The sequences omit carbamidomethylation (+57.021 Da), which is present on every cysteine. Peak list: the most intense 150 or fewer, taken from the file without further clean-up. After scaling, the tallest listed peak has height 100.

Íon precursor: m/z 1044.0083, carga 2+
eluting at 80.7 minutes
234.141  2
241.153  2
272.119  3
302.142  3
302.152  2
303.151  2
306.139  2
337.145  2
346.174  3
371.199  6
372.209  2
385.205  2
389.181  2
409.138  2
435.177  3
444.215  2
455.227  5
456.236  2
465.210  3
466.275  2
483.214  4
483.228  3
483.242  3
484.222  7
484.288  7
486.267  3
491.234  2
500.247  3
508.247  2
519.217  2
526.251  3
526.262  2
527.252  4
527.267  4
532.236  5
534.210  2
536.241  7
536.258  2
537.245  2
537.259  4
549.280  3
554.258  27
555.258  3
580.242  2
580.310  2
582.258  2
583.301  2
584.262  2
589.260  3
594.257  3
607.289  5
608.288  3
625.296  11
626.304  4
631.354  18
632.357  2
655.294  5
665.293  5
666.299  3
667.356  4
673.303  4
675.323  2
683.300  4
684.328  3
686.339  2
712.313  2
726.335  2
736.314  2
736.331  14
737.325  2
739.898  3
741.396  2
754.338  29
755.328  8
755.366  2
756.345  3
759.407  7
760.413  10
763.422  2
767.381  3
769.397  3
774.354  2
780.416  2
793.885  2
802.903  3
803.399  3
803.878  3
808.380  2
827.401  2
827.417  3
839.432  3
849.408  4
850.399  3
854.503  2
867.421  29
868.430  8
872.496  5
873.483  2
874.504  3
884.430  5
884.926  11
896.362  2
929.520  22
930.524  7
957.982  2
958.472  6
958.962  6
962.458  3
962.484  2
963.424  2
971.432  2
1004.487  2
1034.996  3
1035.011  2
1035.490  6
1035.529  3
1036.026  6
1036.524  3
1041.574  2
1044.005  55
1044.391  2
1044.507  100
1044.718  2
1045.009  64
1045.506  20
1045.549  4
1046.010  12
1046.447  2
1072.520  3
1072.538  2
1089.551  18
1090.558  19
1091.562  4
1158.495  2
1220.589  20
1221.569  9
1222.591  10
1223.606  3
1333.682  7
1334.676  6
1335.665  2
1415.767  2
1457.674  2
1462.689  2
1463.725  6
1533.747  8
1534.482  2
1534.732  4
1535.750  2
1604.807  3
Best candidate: ATFYAAEIMCGLQFLHSK
Chance of being right: 0.99
PTMs: only the fixed ones
Cleavages seen: 14 of 17
From protein: Protein kinase C delta type (PRKCD, Q05655)
Location: 450-467
Taxon: Homo sapiens
Observed mass: 2086.002 Da
Peak labels: y2 (234.141), b3-H2O (302.152), y3 (371.199), internal-AAEI (385.205), a4 (455.227), b4-H2O (465.210), y4-H2O (466.275), b4 (483.228), y4 (484.288), a5 (526.262), b5-H2O (536.241), b5-H2O M+1 (537.245), b5 (554.258), b5 M+1 (555.258), b6-H2O (607.289), b6-H2O M+1 (608.288), b6 (625.296), b6 M+1 (626.304), y5 (631.354), y5 M+1 (632.357), b7-H2O (736.331), y6-H2O (741.396), b7 (754.338), y6 (759.407), y13^2 (767.381), y14-H2O^2 (793.885), y14^2 (802.903), y14^2 M+1 (803.399), a8 (839.432), b8-H2O (849.408), b8 (867.421), b8 M+1 (868.430), y7 (872.496), y15^2 (884.430), y8 (929.520), y8 M+1 (930.524), prec-H2O^2 (1034.996), prec-NH3^2 (1035.490), prec^2 (1044.005), prec^2 M+1 (1044.507), prec^2 M+2 (1045.009), prec^2 M+3 (1045.506), y9-NH3 (1072.520), y9 (1089.551), y9 M+1 (1090.558), y9 M+2 (1091.562), b10 (1158.495), y10 (1220.589), y11 (1333.682), y11 M+1 (1334.676), y13 (1533.747), y14 (1604.807)

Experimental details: The material is from Homo sapiens. Experimental condition: material: esophagogastric junction tissue. The sample was digested using trypsin. The measurements were made on autoflex.